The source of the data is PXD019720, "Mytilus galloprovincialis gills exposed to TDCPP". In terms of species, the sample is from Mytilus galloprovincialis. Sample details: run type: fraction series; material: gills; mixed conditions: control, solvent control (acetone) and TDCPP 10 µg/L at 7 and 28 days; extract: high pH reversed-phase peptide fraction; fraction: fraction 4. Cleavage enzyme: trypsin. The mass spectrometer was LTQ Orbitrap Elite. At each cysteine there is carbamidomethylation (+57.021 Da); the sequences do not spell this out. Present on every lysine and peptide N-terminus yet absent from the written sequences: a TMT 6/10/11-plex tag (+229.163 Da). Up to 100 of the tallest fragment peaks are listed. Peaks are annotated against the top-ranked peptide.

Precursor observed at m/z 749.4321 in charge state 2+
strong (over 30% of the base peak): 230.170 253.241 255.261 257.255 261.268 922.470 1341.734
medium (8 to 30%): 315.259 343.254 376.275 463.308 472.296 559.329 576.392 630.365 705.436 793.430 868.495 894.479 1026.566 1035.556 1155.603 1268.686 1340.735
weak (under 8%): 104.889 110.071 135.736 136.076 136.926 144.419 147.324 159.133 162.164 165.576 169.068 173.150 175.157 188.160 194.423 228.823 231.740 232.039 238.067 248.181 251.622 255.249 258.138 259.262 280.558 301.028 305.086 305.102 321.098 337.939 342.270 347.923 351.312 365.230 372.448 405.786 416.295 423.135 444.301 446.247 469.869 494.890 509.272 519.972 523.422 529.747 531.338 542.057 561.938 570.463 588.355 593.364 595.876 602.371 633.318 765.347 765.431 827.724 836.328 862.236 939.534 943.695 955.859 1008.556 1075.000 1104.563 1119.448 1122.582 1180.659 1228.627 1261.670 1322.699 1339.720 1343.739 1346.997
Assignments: y1 = 376.275, y2 = 463.308, y3 = 576.392, y4 = 705.436, y5 = 868.495, y6 = 939.534, y7 = 1026.566, y8 = 1155.603, b1 = 343.254, b2 = 472.296, b3 = 559.329, b4 = 630.365, b5 = 793.430, b6 = 922.470, b7 = 1035.556, b8 = 1122.582, y7-18 = 1008.556, a1 = 315.259, a2 = 444.301, a3 = 531.338, a4 = 602.371, a5 = 765.431, a6 = 894.479, Y immonium = 136.076, tag ion = 230.170
Top hit: IESAYEISK (0.99)
Mass error: +0.3 ppm
Share of listed intensity explained: 38%
Bonds covered: 8 of 8
Order taken from the database: none